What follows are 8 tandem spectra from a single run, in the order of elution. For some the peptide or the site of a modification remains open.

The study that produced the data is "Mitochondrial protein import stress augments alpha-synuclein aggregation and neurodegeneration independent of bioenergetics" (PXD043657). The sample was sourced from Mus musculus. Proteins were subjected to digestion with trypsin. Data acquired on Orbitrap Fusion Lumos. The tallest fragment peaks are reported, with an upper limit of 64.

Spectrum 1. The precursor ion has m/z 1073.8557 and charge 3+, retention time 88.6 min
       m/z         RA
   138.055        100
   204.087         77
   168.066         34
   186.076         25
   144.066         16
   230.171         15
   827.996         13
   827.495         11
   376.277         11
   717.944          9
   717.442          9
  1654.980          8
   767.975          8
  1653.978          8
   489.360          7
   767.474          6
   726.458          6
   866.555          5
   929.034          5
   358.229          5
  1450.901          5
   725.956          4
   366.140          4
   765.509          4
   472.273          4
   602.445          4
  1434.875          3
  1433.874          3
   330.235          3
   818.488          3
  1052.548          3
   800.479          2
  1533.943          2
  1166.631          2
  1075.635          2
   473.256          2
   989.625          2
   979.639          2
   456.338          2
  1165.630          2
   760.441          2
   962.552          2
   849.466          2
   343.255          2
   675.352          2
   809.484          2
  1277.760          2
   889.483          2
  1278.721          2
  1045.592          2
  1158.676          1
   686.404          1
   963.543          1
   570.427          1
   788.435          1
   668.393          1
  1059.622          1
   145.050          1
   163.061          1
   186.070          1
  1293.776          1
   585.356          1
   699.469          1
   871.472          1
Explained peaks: 376.277 (y1 +K[TMT6plex]) | 489.360 (y2 +L) | 602.445 (y3 +L) | 765.509 (y4 +Y) | 866.555 (y5 +T) | 979.639 (y6 +I) | 358.229 (b1 +[TMT6plex]-Q) | 472.273 (b2 +N) | 585.356 (b3 +I) | 686.404 (b4 +T) | 849.466 (b5 +Y) | 962.552 (b6 +L) | 1075.635 (b7 +L) | 668.393 (b4-H2O) | 330.235 (a1) | 138.055 (oxonium HexNAc fragment) | 144.066 (oxonium HexNAc fragment) | 168.066 (oxonium HexNAc-2H2O) | 186.076 (oxonium HexNAc-H2O) | 204.087 (oxonium HexNAc) | 366.140 (oxonium HexHexNAc) | 725.956 (Y0²⁺) | 827.495 (Y1²⁺) | 929.034 (Y2²⁺) | 1450.901 (Y0) | 1653.978 (Y1) | 230.171 (whole tag) | 726.458 (Y0²⁺ 13C) | 827.996 (Y1²⁺ 13C) | 1654.980 (Y1 13C)
Leading candidate: [TMT6plex]-QNITYLLK[TMT6plex] carrying about 1769 Da of N-glycan of unsettled composition
Posterior probability: 90%
Neutral mass: 3218.545 Da

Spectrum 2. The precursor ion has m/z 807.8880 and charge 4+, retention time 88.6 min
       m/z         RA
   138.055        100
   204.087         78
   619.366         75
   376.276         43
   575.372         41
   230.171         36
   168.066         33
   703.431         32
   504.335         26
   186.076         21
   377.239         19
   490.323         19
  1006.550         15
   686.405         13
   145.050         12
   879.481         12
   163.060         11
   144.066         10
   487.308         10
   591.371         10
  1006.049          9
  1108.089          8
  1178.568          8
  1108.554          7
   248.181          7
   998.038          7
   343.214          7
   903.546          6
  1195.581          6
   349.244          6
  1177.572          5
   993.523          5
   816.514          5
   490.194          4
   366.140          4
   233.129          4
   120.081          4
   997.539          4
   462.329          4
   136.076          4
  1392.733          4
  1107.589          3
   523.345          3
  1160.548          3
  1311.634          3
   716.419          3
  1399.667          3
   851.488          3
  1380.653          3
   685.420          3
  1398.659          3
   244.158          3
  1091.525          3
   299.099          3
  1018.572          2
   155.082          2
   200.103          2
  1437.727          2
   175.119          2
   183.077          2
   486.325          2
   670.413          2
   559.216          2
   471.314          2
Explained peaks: 376.276 (y1 +K[TMT6plex]) | 504.335 (y2 +Q) | 575.372 (y3 +A) | 703.431 (y4 +Q) | 816.514 (y5 +I) | 903.546 (y6 +S) | 1018.572 (y7 +D) | 1392.733 (y10 +PYN) | 377.239 (b1 +[TMT6plex]-F) | 490.323 (b2 +L) | 619.366 (b3 +E) | 716.419 (b4 +P) | 879.481 (b5 +Y) | 993.523 (b6 +N) | 1108.554 (b7 +D) | 1195.581 (b8 +S) | 486.325 (y2-H2O) | 487.308 (y2-NH3) | 244.158 (y2-NH3²⁺) | 685.420 (y4-H2O) | 686.405 (y4-NH3) | 1091.525 (b7-NH3) | 1177.572 (b8-H2O) | 1178.568 (b8-NH3) | 349.244 (a1) | 462.329 (a2) | 591.371 (a3) | 851.488 (a5) | 138.055 (oxonium HexNAc fragment) | 144.066 (oxonium HexNAc fragment) | 168.066 (oxonium HexNAc-2H2O) | 186.076 (oxonium HexNAc-H2O) | 204.087 (oxonium HexNAc) | 366.140 (oxonium HexHexNAc) | 1006.049 (Y0²⁺) | 1107.589 (Y1²⁺) | 200.103 (QA internal) | 490.194 (PYND internal) | 120.081 (immonium F) | 136.076 (immonium Y) | 230.171 (whole tag) | 1006.550 (Y0²⁺ 13C) | 1108.089 (Y1²⁺ 13C)
Leading candidate: [TMT6plex]-FLEPYN[Glycan:HexNAc2Hex5]DSIQAQK[TMT6plex] with an M+1 precursor
Posterior probability: 90%
Modified residues: a TMT 6/10/11-plex tag on the N-terminus, an N-glycan of composition HexNAc2Hex5 on N6 and a TMT 6/10/11-plex tag on K13; Explained intensity: 89%; Neutral mass: 3227.523 Da (M+1 peak); Residues the ladder does not order: none

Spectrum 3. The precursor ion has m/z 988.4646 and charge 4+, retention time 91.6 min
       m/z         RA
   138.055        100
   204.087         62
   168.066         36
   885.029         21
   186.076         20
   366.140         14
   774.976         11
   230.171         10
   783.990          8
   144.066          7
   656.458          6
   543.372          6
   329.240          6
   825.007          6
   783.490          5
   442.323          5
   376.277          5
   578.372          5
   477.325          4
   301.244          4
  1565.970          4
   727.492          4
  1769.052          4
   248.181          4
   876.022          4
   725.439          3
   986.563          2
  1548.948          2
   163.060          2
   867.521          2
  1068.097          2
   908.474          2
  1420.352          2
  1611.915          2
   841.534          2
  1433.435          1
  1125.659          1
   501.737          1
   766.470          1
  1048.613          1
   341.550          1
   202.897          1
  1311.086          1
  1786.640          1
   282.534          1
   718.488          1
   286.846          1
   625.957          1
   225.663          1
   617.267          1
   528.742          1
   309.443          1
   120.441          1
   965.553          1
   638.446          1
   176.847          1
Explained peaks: 376.277 (y1 +K[TMT6plex]) | 477.325 (y2 +T) | 578.372 (y3 +T) | 725.439 (y4 +F) | 329.240 (b1 +[TMT6plex]-V) | 442.323 (b2 +L) | 543.372 (b3 +T) | 656.458 (b4 +L) | 727.492 (b5 +A) | 841.534 (b6 +N) | 638.446 (b4-H2O) | 301.244 (a1) | 138.055 (oxonium HexNAc fragment) | 144.066 (oxonium HexNAc fragment) | 168.066 (oxonium HexNAc-2H2O) | 186.076 (oxonium HexNAc-H2O) | 204.087 (oxonium HexNAc) | 366.140 (oxonium HexHexNAc) | 783.490 (Y0²⁺) | 885.029 (Y1²⁺) | 986.563 (Y2²⁺) | 1565.970 (Y0) | 1769.052 (Y1) | 230.171 (whole tag) | 783.990 (Y0²⁺ 13C)
Leading candidate: [TMT6plex]-VLTLANFTTK[TMT6plex] plus an N-glycan near 2385 Da; its composition is open
Posterior probability: 90%
Neutral mass: 3949.829 Da

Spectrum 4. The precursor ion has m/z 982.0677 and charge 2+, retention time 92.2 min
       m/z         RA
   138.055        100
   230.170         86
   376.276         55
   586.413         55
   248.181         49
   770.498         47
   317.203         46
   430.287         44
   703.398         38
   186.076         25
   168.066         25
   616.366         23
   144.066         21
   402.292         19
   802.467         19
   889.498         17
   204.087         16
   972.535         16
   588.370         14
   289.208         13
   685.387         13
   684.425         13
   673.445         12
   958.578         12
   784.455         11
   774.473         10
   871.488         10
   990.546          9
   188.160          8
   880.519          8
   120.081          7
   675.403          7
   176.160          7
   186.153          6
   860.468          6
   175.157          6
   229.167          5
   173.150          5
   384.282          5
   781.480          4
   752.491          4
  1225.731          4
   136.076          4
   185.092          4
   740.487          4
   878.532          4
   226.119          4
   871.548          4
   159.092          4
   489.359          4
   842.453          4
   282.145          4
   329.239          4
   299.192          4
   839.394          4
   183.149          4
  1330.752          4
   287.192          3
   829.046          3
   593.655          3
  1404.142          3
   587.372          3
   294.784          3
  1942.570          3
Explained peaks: 376.276 (y1 +K[TMT6plex]) | 489.359 (y2 +I) | 586.413 (y3 +P) | 673.445 (y4 +S) | 770.498 (y5 +P) | 871.548 (y6 +T) | 958.578 (y7 +S) | 1330.752 (y10 +WSV) | 317.203 (b1 +[TMT6plex]-S) | 430.287 (b2 +I) | 616.366 (b3 +W) | 703.398 (b4 +S) | 802.467 (b5 +V) | 889.498 (b6 +S) | 990.546 (b7 +T) | 752.491 (y5-H2O) | 685.387 (b4-H2O) | 784.455 (b5-H2O) | 871.488 (b6-H2O) | 972.535 (b7-H2O) | 289.208 (a1) | 402.292 (a2) | 588.370 (a3) | 675.403 (a4) | 774.473 (a5) | 138.055 (oxonium HexNAc fragment) | 144.066 (oxonium HexNAc fragment) | 168.066 (oxonium HexNAc-2H2O) | 186.076 (oxonium HexNAc-H2O) | 204.087 (oxonium HexNAc) | 880.519 (Y0²⁺) | 185.092 (PS internal) | 282.145 (PSP internal) | 159.092 (immonium W) | 230.170 (whole tag)
Leading candidate: [TMT6plex]-SIWSVSTPSPIK[TMT6plex], carrying O-linked sugar of composition HexNAc1 (+203.079 Da) at an undetermined site
Posterior probability: 90%
Neutral mass: 1962.121 Da

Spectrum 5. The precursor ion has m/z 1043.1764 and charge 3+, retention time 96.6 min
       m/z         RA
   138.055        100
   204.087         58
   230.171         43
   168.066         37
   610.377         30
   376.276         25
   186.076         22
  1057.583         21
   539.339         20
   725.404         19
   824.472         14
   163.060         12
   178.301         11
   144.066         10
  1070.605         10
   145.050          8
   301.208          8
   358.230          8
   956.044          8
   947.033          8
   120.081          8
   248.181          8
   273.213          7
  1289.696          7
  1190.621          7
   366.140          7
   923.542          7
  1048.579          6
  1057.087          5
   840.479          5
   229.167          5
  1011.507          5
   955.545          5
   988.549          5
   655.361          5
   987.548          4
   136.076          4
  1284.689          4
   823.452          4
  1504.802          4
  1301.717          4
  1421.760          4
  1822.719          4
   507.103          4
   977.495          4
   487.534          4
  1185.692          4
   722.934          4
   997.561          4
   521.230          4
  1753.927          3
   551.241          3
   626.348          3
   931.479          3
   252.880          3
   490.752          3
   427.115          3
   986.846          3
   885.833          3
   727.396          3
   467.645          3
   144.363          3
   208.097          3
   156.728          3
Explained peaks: 376.276 (y1 +K[TMT6plex]) | 539.339 (y2 +Y) | 610.377 (y3 +A) | 725.404 (y4 +D) | 824.472 (y5 +V) | 923.542 (y6 +V) | 1070.605 (y7 +F) | 301.208 (b1 +[TMT6plex]-A) | 358.230 (b2 +G) | 626.348 (b5 +PNG) | 727.396 (b6 +T) | 840.479 (b7 +L) | 987.548 (b8 +F) | 1185.692 (b10 +VV) | 823.452 (b7-NH3) | 273.213 (a1) | 138.055 (oxonium HexNAc fragment) | 144.066 (oxonium HexNAc fragment) | 168.066 (oxonium HexNAc-2H2O) | 186.076 (oxonium HexNAc-H2O) | 204.087 (oxonium HexNAc) | 366.140 (oxonium HexHexNAc) | 955.545 (Y0²⁺) | 1057.087 (Y1²⁺) | 120.081 (immonium F) | 136.076 (immonium Y) | 230.171 (whole tag) | 956.044 (Y0²⁺ 13C) | 988.549 (b8 13C) | 1057.583 (Y1²⁺ 13C)
Leading candidate: [TMT6plex]-AGPN[Glycan:HexNAc2Hex5]GTLFVVDAYK[TMT6plex] with an M+1 precursor
Posterior probability: 90%
Modified residues: a TMT 6/10/11-plex tag on the N-terminus, an N-glycan of composition HexNAc2Hex5 on N4 and a TMT 6/10/11-plex tag on K14; Explained intensity: 76%; Neutral mass: 3126.507 Da (M+1 peak); Residues the ladder does not order: P3-G5

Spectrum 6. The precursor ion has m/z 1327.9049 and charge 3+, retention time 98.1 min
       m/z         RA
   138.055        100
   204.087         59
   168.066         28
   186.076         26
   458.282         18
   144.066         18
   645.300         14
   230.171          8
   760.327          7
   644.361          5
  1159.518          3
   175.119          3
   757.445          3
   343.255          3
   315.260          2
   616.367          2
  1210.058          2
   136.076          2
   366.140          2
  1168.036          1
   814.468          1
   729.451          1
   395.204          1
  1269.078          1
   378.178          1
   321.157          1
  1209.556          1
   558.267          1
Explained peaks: none made
Leading candidate: none found
Neutral mass: 3980.693 Da

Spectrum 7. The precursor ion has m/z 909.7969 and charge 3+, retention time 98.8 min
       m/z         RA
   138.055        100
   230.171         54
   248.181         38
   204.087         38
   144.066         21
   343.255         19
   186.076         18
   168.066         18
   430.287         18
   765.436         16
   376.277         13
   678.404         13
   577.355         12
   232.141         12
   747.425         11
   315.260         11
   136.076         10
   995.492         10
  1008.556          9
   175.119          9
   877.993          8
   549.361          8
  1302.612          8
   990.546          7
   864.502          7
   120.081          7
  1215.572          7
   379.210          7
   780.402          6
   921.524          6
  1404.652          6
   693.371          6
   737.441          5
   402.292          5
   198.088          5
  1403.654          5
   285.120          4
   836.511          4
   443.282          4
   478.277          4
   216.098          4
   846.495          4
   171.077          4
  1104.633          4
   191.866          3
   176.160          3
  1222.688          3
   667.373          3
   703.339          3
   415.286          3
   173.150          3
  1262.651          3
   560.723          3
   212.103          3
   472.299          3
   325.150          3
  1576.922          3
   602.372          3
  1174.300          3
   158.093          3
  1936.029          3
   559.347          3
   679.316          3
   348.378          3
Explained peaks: 175.119 (y1 +R) | 232.141 (y2 +G) | 379.210 (y3 +F) | 478.277 (y4 +V) | 693.371 (y6 +SQ) | 780.402 (y7 +S) | 995.492 (y9 +SQ) | 1215.572 (y11 +GY) | 1302.612 (y12 +S) | 1403.654 (y13 +T) | 343.255 (b1 +[TMT6plex]-L) | 430.287 (b2 +S) | 577.355 (b3 +F) | 678.404 (b4 +T) | 765.436 (b5 +S) | 864.502 (b6 +V) | 921.524 (b7 +G) | 1008.556 (b8 +S) | 1222.688 (b10 +IT) | 158.093 (y1-NH3) | 559.347 (b3-H2O) | 747.425 (b5-H2O) | 846.495 (b6-H2O) | 990.546 (b8-H2O) | 315.260 (a1) | 402.292 (a2) | 549.361 (a3) | 737.441 (a5) | 836.511 (a6) | 138.055 (oxonium HexNAc fragment) | 144.066 (oxonium HexNAc fragment) | 168.066 (oxonium HexNAc-2H2O) | 186.076 (oxonium HexNAc-H2O) | 204.087 (oxonium HexNAc) | 1262.651 (Y0²⁺) | 198.088 (SQ-H2O internal) | 216.098 (SQ internal) | 120.081 (immonium F) | 136.076 (immonium Y) | 230.171 (whole tag) | 1404.652 (y13 13C)
Leading candidate: [TMT6plex]-LSFTSVGSITSGYSQSSQVFGR with O-linked sugar of composition HexNAc1 (+203.079 Da) (unlocalised)
Posterior probability: 90%
Neutral mass: 2726.369 Da

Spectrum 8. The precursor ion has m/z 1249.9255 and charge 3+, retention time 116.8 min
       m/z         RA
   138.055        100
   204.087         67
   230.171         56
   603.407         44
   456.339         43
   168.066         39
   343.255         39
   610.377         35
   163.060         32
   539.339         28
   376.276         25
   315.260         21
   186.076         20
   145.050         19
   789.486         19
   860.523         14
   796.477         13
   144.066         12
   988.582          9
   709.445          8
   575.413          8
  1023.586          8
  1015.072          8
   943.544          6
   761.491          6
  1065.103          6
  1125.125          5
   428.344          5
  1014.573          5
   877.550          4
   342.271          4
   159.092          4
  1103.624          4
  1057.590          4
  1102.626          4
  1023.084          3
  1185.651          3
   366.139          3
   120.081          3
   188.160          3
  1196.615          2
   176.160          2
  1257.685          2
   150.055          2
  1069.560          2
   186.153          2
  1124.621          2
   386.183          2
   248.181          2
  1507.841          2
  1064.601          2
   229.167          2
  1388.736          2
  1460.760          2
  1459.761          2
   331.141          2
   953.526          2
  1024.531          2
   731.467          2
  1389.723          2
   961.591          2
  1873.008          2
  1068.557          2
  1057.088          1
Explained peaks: 376.276 (y1 +K[TMT6plex]) | 539.339 (y2 +Y) | 610.377 (y3 +A) | 709.445 (y4 +V) | 796.477 (y5 +S) | 943.544 (y6 +F) | 1057.590 (y7 +N) | 1185.651 (y8 +Q) | 343.255 (b1 +[TMT6plex]-I) | 456.339 (b2 +L) | 603.407 (b3 +F) | 789.486 (b4 +W) | 860.523 (b5 +A) | 988.582 (b6 +Q) | 1102.626 (b7 +N) | 315.260 (a1) | 428.344 (a2) | 575.413 (a3) | 761.491 (a4) | 138.055 (oxonium HexNAc fragment) | 144.066 (oxonium HexNAc fragment) | 168.066 (oxonium HexNAc-2H2O) | 186.076 (oxonium HexNAc-H2O) | 204.087 (oxonium HexNAc) | 366.139 (oxonium HexHexNAc) | 1023.084 (Y0²⁺) | 1124.621 (Y1²⁺) | 386.183 (WAQ internal) | 120.081 (immonium F) | 159.092 (immonium W) | 230.171 (whole tag) | 1023.586 (Y0²⁺ 13C) | 1103.624 (b7 13C) | 1125.125 (Y1²⁺ 13C)
Leading candidate: [TMT6plex]-ILFWAQN[Glycan:HexNAc2Hex8]FSVAYK[TMT6plex]
Posterior probability: 90%
Modified residues: a TMT 6/10/11-plex tag on the N-terminus, an N-glycan of composition HexNAc2Hex8 on N7 and a TMT 6/10/11-plex tag on K13; Error: +4.8 ppm; Explained intensity: 85%; Neutral mass: 3746.755 Da; Residues the ladder does not order: none